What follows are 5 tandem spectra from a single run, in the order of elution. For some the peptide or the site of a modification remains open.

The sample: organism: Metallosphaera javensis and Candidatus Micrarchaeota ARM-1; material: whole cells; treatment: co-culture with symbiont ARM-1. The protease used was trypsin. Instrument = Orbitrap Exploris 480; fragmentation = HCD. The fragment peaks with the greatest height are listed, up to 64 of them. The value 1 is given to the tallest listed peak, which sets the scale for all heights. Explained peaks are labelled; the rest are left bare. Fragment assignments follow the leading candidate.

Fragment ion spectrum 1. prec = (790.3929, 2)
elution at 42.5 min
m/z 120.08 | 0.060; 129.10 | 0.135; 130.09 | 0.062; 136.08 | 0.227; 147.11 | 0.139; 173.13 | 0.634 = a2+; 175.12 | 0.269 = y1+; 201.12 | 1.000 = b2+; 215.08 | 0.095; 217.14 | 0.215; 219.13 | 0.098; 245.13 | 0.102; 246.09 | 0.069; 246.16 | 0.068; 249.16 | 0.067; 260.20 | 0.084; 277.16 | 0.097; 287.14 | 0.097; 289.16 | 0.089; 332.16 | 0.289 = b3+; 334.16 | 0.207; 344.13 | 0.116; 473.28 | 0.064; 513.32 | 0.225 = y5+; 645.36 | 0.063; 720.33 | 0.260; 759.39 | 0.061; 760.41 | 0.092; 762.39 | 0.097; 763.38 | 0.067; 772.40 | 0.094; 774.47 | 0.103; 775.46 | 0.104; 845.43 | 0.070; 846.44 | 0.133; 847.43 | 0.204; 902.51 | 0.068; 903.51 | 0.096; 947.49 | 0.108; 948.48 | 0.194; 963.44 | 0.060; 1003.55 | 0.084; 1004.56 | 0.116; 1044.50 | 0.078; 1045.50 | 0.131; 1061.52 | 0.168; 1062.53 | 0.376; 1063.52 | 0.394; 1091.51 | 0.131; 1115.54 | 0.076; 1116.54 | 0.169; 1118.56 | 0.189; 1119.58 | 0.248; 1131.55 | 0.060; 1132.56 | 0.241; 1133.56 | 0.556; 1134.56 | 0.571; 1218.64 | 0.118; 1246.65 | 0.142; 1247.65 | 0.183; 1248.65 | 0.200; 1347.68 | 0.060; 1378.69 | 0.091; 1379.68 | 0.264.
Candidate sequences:
#1 TVMVANTSNM(ox)PVAAR isolated at M+2 [20%]
#2 TVM(ox)VAN(deam)TSNMPVAAR isolated at M+1 [15%]
#3 TVM(ox)VANTSNMPVAAR isolated at M+2 [15%]

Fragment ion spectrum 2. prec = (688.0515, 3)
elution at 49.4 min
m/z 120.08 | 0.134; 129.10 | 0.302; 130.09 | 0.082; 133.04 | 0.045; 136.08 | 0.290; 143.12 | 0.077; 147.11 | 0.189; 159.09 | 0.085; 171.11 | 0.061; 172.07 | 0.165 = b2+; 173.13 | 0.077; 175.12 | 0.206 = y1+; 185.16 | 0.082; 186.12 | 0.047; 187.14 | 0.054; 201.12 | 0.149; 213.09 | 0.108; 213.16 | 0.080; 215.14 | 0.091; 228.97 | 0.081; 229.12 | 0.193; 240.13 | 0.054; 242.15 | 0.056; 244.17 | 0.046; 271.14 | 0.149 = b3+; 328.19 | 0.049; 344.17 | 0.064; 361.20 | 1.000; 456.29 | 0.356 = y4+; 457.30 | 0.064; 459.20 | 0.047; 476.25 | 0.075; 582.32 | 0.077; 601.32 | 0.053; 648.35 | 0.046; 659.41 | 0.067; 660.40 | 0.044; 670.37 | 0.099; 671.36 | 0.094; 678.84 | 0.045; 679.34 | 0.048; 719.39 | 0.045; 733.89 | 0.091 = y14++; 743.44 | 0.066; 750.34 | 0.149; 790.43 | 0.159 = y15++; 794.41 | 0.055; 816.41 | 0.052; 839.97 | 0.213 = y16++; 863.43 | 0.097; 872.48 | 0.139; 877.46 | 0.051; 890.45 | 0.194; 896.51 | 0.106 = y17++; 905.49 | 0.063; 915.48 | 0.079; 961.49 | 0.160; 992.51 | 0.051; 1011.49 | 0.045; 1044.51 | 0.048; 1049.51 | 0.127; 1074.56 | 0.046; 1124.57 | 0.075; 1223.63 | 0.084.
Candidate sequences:
#1 GNVIVIAATN(deam)RPNAVDPALR [45%]
#2 GNVIVIAATNRPN(deam)AVDPALR [35%]
The doubt is over which residue is modified.

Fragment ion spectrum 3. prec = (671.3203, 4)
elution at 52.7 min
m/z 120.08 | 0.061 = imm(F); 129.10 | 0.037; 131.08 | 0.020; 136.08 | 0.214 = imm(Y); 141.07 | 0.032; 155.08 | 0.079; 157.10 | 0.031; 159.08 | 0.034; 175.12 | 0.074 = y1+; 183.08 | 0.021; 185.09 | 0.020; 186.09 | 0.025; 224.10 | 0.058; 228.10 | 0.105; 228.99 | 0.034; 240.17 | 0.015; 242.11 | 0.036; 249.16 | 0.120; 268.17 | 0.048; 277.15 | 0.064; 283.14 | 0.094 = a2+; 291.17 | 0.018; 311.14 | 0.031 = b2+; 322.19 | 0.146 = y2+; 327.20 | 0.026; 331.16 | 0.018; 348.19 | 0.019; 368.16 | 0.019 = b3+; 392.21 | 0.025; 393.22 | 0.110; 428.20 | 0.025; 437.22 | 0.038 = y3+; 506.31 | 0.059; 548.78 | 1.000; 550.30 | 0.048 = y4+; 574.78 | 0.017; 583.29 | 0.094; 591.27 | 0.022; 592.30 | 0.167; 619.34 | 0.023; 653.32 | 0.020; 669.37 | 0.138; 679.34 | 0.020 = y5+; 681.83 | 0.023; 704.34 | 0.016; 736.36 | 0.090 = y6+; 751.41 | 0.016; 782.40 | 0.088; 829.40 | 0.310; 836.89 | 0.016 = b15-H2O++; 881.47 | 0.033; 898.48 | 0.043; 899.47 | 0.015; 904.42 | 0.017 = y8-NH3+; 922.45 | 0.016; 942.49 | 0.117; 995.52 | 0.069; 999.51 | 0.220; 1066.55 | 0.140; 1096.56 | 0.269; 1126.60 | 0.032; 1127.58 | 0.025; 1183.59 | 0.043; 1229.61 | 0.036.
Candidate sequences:
#1 YFGFTIEAAH(ox)HEVATAGQGEIDFR [15%]
#2 YFGFTIEAAHH(ox)EVATAGQGEIDFR [15%]
The doubt is over which residue is modified.

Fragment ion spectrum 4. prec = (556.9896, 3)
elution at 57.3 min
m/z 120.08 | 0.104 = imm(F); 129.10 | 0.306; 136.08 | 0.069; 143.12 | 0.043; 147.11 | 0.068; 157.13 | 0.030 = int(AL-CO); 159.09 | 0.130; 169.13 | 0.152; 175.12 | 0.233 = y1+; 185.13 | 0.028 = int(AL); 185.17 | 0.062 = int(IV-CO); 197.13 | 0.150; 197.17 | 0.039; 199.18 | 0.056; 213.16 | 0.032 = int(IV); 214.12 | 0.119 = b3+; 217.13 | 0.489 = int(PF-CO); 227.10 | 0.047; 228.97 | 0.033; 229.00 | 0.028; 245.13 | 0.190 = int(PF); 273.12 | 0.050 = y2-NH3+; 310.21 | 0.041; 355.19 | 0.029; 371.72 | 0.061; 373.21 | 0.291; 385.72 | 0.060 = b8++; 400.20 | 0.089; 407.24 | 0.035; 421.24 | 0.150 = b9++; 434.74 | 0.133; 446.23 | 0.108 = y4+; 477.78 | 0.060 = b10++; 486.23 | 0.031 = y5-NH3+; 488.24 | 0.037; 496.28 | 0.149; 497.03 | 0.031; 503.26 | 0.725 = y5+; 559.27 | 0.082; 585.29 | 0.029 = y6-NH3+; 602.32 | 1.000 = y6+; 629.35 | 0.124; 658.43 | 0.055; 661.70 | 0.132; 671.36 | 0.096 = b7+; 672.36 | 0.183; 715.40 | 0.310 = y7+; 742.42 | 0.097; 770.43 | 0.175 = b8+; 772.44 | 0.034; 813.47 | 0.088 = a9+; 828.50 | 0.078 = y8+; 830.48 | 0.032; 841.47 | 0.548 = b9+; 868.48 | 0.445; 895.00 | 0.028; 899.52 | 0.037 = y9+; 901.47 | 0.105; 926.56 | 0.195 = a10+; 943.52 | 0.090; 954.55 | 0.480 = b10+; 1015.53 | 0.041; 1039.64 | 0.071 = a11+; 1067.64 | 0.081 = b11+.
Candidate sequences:
#1 GGVRPFGVALIVGGVDR [99%]

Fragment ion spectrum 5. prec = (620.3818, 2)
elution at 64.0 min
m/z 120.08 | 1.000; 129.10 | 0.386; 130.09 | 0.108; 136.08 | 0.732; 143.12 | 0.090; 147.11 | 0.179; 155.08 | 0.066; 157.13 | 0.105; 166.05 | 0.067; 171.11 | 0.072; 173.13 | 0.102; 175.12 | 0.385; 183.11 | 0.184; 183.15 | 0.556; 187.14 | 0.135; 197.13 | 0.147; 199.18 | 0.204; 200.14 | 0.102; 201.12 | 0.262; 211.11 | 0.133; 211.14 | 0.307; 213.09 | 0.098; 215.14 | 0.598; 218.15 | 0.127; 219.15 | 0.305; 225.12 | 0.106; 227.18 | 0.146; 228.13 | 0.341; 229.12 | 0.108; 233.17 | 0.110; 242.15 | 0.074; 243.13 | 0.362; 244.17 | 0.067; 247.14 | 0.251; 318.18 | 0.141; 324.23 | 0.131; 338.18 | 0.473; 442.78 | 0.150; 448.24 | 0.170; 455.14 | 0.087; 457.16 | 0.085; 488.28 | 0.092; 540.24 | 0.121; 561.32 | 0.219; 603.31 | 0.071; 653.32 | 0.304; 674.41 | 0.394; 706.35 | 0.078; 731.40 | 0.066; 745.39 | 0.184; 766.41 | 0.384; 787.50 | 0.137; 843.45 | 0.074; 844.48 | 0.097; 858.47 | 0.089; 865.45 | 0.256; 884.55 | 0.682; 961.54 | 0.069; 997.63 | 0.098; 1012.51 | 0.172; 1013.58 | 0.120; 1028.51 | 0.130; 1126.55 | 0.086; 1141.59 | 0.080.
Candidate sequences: no peptide assigned